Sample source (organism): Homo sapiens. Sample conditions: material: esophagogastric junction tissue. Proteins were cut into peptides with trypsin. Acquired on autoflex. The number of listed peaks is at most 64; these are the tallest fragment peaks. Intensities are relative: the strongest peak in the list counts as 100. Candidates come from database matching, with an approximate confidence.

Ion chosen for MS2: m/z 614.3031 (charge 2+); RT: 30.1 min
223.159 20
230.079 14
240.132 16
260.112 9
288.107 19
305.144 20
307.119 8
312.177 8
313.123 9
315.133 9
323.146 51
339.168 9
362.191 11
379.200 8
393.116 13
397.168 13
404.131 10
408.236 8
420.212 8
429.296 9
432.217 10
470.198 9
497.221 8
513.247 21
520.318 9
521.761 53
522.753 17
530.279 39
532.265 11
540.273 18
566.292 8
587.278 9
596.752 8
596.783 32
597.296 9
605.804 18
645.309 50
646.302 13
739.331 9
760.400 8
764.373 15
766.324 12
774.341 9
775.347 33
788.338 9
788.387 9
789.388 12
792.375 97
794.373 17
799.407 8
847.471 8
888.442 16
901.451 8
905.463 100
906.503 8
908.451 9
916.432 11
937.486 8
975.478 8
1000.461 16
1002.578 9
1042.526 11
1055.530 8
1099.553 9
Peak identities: y(2) +HR at 312.177 | y(4) +FA at 530.279 | y(5) +D at 645.309 | y(6) +F at 792.375 | y(7) +L at 905.463 | y(8) +H at 1042.526 | y(8)(2+) at 521.761 | b(3) +GQH at 323.146 | b(8) at 916.432 | y(6)-17 at 775.347 | y(7)-17 at 888.442 | y(8)-17(2+) at 513.247
ID: GQHLFDFAHR, high, 99%
Calculated monoisotopic mass: 1226.5945 Da
Backbone bonds with an ion: 6 of 9
Species: Homo sapiens
Neutral mass: 1226.592 Da